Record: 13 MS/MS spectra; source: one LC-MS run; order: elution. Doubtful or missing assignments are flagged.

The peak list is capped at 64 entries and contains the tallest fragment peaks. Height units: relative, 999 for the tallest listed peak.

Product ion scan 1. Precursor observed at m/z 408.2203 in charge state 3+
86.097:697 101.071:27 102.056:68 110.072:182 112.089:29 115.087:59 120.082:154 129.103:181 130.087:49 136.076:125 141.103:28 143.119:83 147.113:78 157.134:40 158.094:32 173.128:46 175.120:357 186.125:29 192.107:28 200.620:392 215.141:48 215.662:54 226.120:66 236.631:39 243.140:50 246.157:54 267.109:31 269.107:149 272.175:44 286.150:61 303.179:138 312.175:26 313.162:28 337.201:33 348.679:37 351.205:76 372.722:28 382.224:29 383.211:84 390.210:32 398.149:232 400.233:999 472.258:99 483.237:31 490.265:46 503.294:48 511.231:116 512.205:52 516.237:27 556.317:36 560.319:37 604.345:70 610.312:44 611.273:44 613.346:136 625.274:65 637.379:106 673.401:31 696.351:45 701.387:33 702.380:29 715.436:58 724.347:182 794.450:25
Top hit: MHELVGGVPQR
Reliability: 99%
PTMs: none | Formula: C52H87N17O15S | Backbone bonds with an ion: 9 of 10 | Protein: Protein FAM151A (FAM151A, Q8WW52) | Residues: 231-241
Peaks accounted for: 86.10 imm(L/I), 101.07 imm(Q), 102.06 imm(E), 110.07 imm(H), 112.09 imm(R-17), 158.09 y1-17, 175.12 y1, 192.11 y3-17^2+, 200.62 y3^2+, 226.12 int PQ, 267.11 int HE, 269.11 b2, 286.15 y2-17, 303.18 y2, 382.22 y3-18, 398.15 b3, 400.23 y3, 483.24 a4, 511.23 b4, 556.32 y5, 610.31 b5, 613.35 y6, 696.35 a7, 724.35 b7

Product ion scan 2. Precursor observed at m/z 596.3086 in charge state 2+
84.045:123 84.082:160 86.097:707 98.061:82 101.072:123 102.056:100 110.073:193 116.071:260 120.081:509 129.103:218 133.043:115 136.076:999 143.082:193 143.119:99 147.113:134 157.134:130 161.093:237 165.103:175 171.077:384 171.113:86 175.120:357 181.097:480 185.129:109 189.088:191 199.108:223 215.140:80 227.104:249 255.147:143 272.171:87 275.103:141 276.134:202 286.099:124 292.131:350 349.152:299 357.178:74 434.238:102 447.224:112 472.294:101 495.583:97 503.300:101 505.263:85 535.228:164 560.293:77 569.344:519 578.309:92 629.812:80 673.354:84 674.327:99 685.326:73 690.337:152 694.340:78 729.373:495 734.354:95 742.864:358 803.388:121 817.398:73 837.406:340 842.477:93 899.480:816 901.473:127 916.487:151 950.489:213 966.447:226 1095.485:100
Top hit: FQVEQIGENK
Reliability: 65%
Close rivals: something else (confidence 35%)
Peaks accounted for: 84.05 imm(E-18), 84.08 imm(K-17), 86.10 imm(L/I), 101.07 imm(Q), 102.06 imm(E), 120.08 imm(F), 129.10 y1-18, 147.11 y1, 276.13 b2, 447.22 y4, 817.40 y7, 916.49 y8

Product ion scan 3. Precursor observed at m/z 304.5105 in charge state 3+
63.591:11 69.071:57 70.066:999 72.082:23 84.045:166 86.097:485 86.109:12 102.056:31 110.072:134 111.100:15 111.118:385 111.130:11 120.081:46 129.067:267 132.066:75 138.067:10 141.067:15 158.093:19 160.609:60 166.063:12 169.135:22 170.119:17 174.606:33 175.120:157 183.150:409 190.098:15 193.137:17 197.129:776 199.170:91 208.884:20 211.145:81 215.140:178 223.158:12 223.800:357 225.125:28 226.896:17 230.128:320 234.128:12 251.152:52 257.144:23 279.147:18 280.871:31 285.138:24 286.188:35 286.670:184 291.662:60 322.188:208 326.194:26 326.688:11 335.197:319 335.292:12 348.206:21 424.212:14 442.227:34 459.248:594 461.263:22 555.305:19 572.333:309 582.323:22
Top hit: EIPLHFR
Reliability: 99%
PTMs: none | Formula: C43H66N12O10 | Backbone bonds with an ion: 5 of 6 | Protein: Matrilysin (MMP7, P09237) | Residues: 139-145
Peaks accounted for: 70.07 imm(P), 84.05 imm(E-18), 86.10 imm(L/I), 102.06 a1, 110.07 imm(H), 120.08 imm(F), 158.09 y1-17, 175.12 y1, 183.15 int IP-28, 211.15 int IP, 215.14 a2, 223.16 int LH-28, 223.80 y5^3+, 225.13 b2-18, 230.13 y3^2+, 251.15 int LH, 285.14 int HF, 286.67 y4^2+, 322.19 y2, 335.20 y5^2+, 348.21 int PLH, 442.23 y3-17, 459.25 y3, 555.31 y4-17, 572.33 y4

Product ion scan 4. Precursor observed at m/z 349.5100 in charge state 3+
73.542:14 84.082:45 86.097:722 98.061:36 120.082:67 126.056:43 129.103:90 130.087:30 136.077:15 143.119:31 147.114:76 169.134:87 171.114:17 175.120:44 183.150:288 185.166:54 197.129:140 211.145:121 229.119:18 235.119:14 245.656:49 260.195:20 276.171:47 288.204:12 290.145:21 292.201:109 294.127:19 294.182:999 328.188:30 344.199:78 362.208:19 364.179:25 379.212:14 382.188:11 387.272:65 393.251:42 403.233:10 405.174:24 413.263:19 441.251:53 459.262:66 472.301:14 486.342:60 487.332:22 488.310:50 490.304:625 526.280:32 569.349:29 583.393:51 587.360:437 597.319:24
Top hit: HPFFLDDR
Reliability: 90%
PTMs: none | Formula: C49H67N13O13 | Backbone bonds with an ion: 5 of 7 | Protein: Acid ceramidase (ASAH1, Q13510) | Residues: 326-333
Peaks accounted for: 86.10 imm(L/I), 120.08 imm(F), 175.12 y1, 235.12 b2, 290.15 y2, 364.18 b3-18, 382.19 b3, 405.17 y3

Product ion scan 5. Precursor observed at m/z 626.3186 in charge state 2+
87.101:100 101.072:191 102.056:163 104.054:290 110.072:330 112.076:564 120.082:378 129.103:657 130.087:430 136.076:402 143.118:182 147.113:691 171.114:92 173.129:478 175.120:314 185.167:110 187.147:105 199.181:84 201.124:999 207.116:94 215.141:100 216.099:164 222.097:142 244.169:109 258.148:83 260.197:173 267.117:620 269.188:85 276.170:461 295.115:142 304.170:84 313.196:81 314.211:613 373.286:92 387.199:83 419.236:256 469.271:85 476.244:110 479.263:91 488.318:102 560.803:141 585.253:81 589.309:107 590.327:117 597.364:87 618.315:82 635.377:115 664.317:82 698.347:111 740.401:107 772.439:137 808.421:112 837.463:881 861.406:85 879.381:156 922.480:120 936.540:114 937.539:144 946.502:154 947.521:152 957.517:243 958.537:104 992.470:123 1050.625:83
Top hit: MYANHFDLLK
Reliability: 99%
PTMs: none | Formula: C58H86N14O15S | Backbone bonds with an ion: 7 of 9 | Protein: Flavin-containing monooxygenase 1 (FMO1, Q01740) | Residues: 93-102
Peaks accounted for: 104.05 imm(M), 110.07 imm(H), 120.08 imm(F), 129.10 y1-18, 130.09 y1-17, 136.08 imm(Y), 147.11 y1, 260.20 y2, 267.12 a2, 295.12 b2, 373.29 y3, 479.26 y8^2+, 560.80 y9^2+, 635.38 y5, 772.44 y6, 957.52 y8

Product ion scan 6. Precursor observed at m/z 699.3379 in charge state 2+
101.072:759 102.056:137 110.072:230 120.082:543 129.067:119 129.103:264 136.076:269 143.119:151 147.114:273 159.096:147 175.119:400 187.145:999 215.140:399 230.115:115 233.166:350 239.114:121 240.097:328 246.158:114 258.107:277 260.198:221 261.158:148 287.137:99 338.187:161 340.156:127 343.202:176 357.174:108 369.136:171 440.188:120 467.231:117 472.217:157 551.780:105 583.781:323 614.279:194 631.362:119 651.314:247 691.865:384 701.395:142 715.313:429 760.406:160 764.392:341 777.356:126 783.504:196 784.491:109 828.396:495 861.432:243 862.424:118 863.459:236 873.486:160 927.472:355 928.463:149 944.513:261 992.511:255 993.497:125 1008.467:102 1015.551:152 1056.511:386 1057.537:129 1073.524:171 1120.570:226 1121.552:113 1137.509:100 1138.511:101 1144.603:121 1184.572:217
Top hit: FLEM(ox)C(cam)NDLLAR
Reliability: 90%
PTMs: oxidation on M4 and carbamidomethylation on C5 | Formula: C59H96N16O19S2 | Backbone bonds with an ion: 6 of 10 | Protein: Heat shock 70 kDa protein 4 (HSPA4, P34932) | Residues: 306-316
Peaks accounted for: 102.06 imm(E), 120.08 imm(F), 175.12 y1, 233.17 a2, 246.16 y2, 261.16 b2, 701.40 y6, 861.43 y7, 1008.47 y8, 1137.51 y9, 1138.51 y9 13C
Apparently also in the isolation window: TLQEVLTM(ox)EYR/2 at m/z 699.86, with 215.14 b2, 338.19 y2, 343.20 b3, 467.23 y3, 715.31 y5, 828.40 y6, 1056.51 y8, 1184.57 y9

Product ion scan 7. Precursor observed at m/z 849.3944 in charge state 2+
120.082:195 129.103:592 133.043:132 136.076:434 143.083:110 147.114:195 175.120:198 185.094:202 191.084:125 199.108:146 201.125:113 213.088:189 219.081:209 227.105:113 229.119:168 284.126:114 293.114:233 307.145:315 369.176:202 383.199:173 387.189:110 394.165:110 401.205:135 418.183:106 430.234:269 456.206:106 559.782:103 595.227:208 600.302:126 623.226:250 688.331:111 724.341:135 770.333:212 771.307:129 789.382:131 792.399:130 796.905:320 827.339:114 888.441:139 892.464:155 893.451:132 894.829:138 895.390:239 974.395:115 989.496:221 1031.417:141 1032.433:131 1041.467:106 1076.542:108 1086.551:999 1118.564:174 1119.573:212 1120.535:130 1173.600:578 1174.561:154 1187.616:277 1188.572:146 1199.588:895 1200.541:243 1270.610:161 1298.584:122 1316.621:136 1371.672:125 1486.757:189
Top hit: SMYETPSLEQDLER
Reliability: 90%
PTMs: none | Formula: C71H112N18O28S | Backbone bonds with an ion: 5 of 13 | Protein: Angiotensin-converting enzyme (ACE, P12821) | Residues: 827-840
Peaks accounted for: 136.08 imm(Y), 175.12 y1, 191.08 a2, 219.08 b2, 789.38 y6, 989.50 y8, 1086.55 y9
Apparently also in the isolation window: IDVTAPDVSIEEPEGK/2 at m/z 849.93, with 147.11 y1, 229.12 b2, 430.23 y4, 888.44 y8, 1199.59 y11, 1371.67 y13

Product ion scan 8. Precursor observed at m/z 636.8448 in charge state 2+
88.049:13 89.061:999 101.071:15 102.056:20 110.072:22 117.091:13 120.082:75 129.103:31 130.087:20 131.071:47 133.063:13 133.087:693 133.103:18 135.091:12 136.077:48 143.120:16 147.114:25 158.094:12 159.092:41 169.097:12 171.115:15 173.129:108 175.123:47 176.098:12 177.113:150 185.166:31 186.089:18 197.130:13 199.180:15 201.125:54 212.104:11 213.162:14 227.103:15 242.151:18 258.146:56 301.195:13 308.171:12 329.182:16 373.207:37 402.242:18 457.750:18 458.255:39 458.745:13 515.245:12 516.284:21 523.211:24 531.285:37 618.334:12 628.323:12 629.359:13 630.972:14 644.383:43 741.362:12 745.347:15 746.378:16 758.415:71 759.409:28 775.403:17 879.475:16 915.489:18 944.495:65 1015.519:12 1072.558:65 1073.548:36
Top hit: SLGAWNLENLR
Reliability: 99%
PTMs: none | Formula: C56H89N17O17 | Backbone bonds with an ion: 7 of 10 | Protein: Nestin (NES, P48681) | Residues: 894-904
Peaks accounted for: 102.06 imm(E), 158.09 y1-17, 159.09 imm(W), 173.13 a2, 201.13 b2, 258.15 b3, 329.18 b4, 402.24 y3, 531.29 y4, 628.32 precursor-17^2+, 644.38 y5, 758.42 y6, 944.50 y7, 1015.52 y8, 1072.56 y9

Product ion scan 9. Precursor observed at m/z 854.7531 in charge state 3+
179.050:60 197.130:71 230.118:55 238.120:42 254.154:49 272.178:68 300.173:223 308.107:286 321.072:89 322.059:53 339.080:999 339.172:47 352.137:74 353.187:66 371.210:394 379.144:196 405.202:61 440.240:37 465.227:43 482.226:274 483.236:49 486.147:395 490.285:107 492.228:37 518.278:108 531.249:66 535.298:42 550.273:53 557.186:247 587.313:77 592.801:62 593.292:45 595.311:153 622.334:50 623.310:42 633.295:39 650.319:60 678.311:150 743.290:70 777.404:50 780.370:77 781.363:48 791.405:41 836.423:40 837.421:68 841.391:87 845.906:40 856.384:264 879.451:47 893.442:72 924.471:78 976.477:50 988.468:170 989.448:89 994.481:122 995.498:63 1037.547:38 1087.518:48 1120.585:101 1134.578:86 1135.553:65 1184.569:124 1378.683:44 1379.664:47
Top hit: DPSETHILTPASEPVFYQVM(ox)ER
Reliability: 90%
PTMs: oxidation on M20 | Formula: C113H172N28O38S | Backbone bonds with an ion: 8 of 21 | Protein: Arylsulfatase L (ARSL, P51690) | Residues: 519-540
Peaks accounted for: 550.27 y4, 592.80 y9^2+, 678.31 y5, 841.39 y6, 893.44 b8, 976.48 b9-18, 988.47 y7, 994.48 b9, 1087.52 y8, 1120.59 y9-64, 1184.57 y9

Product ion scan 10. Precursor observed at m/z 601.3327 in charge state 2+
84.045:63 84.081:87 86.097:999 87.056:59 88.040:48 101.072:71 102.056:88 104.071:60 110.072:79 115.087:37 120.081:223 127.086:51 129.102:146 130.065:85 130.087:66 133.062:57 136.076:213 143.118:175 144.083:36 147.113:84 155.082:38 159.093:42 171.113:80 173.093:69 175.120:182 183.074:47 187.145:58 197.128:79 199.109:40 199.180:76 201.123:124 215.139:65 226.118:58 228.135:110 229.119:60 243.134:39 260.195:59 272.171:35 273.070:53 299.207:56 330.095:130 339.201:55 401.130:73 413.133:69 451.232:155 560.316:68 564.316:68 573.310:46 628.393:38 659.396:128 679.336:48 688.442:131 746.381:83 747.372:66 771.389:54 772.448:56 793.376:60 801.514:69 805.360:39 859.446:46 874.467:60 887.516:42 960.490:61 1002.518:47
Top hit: AAVTLQAWWR
Reliability: 90%
PTMs: none | Formula: C57H84N16O13 | Backbone bonds with an ion: 4 of 9 | Protein: Unconventional myosin-VIIb (MYO7B, Q6PIF6) | Residues: 789-798
Peaks accounted for: 84.05 imm(Q-17), 86.10 imm(L/I), 101.07 imm(Q), 115.09 a2, 159.09 imm(W), 175.12 y1, 746.38 y5, 859.45 y6, 960.49 y7

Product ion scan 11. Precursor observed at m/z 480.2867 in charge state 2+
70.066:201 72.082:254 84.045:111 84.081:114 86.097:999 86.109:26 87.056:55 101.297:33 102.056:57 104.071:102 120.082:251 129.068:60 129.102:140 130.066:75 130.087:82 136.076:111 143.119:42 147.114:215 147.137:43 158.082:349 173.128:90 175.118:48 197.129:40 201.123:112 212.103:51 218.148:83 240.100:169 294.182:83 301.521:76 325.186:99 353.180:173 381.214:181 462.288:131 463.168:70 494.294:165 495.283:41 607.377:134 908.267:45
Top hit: (pyro)-QQILLSFK
Reliability: 99%
PTMs: cyclisation to pyroglutamate on the N-terminus | Formula: C46H74N10O12 | Backbone bonds with an ion: 6 of 7 | Protein: Annexin A11 (ANXA11, P50995) | Residues: 236-243
Peaks accounted for: 84.05 a1, 84.08 imm(K-17), 86.10 imm(L/I), 120.08 imm(F), 129.10 y1-18, 130.09 y1-17, 147.11 y1, 173.13 int LS-28, 201.12 int LS, 212.10 a2, 240.10 b2, 294.18 y2, 325.19 a3, 353.18 b3, 381.21 y3, 494.29 y4, 607.38 y5

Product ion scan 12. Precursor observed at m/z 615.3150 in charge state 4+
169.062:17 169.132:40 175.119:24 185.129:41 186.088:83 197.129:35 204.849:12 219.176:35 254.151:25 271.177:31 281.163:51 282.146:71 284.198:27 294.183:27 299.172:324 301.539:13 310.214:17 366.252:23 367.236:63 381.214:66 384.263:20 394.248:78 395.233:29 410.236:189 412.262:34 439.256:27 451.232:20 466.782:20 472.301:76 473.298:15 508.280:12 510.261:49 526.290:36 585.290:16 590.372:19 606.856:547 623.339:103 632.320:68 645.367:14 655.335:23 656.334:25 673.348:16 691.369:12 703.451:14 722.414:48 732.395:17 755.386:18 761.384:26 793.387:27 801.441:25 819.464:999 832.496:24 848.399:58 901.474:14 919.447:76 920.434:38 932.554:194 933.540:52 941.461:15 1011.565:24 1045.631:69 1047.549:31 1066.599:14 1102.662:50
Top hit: AIVAGDEVIQEVDTVASEC(cam)PSLR
Reliability: 90%
PTMs: carbamidomethylation on C19 | Formula: C103H172N28O39S | Backbone bonds with an ion: 9 of 22
Peaks accounted for: 175.12 y1, 185.13 b2, 271.18 y2-17, 284.20 b3, 384.26 a5, 394.25 b5-18, 412.26 b5, 632.32 y5, 656.33 b7, 755.39 b8, 848.40 y7, 919.45 y8
Apparently also in the isolation window: QGLLPVLESFK/2 at m/z 615.86, with 186.09 b2, 294.18 y2, 299.17 b3, 381.21 y3, 510.26 y4, 623.34 y5, 722.41 y6, 819.46 y7, 932.55 y8, 1045.63 y9, 1102.66 y10

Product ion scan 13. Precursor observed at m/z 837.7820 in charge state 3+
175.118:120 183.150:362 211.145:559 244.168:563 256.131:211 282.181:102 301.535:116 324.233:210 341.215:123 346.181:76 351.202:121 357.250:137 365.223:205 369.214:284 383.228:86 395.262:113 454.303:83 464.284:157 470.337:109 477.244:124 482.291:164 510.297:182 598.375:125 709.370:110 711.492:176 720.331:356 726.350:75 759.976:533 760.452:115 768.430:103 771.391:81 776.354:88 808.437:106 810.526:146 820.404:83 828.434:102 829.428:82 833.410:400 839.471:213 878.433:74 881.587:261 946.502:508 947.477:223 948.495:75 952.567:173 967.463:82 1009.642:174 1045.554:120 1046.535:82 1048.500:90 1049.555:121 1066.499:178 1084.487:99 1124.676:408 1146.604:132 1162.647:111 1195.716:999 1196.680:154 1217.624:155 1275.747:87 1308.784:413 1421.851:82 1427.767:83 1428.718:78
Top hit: YTVFQTTGSVPIATVIINEASGSR
Reliability: 90%
PTMs: none | Formula: C111H179N29O37 | Backbone bonds with an ion: 8 of 23 | Protein: Isoform A of Ketohexokinase (KHK, P50053-2) | Residues: 85-108
Peaks accounted for: 175.12 y1, 346.18 b3-18, 477.24 y5, 720.33 y7, 833.41 y8, 946.50 y9, 967.46 b9-18, 1045.55 y10, 1066.50 b10-18, 1146.60 y11, 1427.77 y14

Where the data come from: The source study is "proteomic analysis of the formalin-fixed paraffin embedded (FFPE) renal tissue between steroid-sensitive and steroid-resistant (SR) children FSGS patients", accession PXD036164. Species of origin: Homo sapiens. Pediatric focal segmental glomerulosclerosis patients were compared by steroid response to find proteins and pathways linked to steroid resistance. Formalin-fixed paraffin-embedded renal biopsies from steroid-sensitive and steroid-resistant patients were profiled by label-free LC-MS/MS proteomics. Sample conditions: material: kidney biopsy, formalin-fixed paraffin-embedded; clinical group: focal segmental glomerulosclerosis (children). enzyme=trypsin. The spectra come from Q Exactive HF, and fragmentation was by HCD.